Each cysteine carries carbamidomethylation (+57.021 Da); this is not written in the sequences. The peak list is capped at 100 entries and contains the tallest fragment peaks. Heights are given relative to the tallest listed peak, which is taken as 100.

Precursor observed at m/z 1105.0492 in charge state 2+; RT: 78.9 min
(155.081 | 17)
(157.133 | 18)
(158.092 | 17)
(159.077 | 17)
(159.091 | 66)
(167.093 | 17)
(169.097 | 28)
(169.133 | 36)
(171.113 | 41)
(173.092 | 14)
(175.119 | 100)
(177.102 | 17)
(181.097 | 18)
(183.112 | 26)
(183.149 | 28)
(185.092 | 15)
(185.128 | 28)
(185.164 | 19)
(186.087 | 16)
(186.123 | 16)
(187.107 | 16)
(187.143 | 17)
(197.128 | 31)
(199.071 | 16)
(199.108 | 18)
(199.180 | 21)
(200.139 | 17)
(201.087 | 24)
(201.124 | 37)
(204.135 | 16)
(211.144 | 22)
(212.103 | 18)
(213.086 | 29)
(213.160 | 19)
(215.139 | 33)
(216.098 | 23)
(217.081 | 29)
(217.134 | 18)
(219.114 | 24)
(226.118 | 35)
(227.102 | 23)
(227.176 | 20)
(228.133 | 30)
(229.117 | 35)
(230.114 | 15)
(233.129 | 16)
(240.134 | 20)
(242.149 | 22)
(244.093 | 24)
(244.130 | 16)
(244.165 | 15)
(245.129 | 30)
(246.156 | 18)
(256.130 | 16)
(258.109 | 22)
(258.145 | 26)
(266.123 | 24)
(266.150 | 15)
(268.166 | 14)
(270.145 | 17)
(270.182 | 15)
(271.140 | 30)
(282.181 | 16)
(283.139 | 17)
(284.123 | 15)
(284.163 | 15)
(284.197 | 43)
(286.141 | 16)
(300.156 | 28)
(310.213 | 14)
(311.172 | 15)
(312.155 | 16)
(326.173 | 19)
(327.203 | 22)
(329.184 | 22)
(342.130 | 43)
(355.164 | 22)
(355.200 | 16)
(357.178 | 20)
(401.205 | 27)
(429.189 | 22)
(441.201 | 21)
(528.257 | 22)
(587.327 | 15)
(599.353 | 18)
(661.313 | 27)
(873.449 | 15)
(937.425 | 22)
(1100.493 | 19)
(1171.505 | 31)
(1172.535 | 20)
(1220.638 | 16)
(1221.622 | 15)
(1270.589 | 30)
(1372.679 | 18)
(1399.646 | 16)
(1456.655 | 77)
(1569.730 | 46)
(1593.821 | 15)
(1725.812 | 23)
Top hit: GLLAEGVLGEVAYFESHFDR
Probability correct: 0.99
Molecular formula: C101H149N25O31
Precursor error: -0.6 ppm
Matched intensity: 26%
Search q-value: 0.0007
Organism: Escherichia coli
Order not shown by the fragments: G1-L2, A4-E5, G6-V7, F14-E15, S16-D19
Annotation: y1 at 175.119 | y5 at 661.313 | y7 at 937.425 | y8 at 1100.493 | y9 at 1171.505 | y10 at 1270.589 | y11 at 1399.646 | y12 at 1456.655 | y13 at 1569.730 | y15 at 1725.812 | b2 at 171.113 | b3 at 284.197 | y1-NH3 at 158.092 | internal AEG at 258.109 | internal GVL at 270.182 | internal EGV at 286.141 | internal LGE at 300.156 | internal GVLG at 327.203 | internal AEGV at 357.178

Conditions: In terms of species, the sample is from Escherichia coli. Digestion enzyme: trypsin. Setup: Q Exactive, HCD.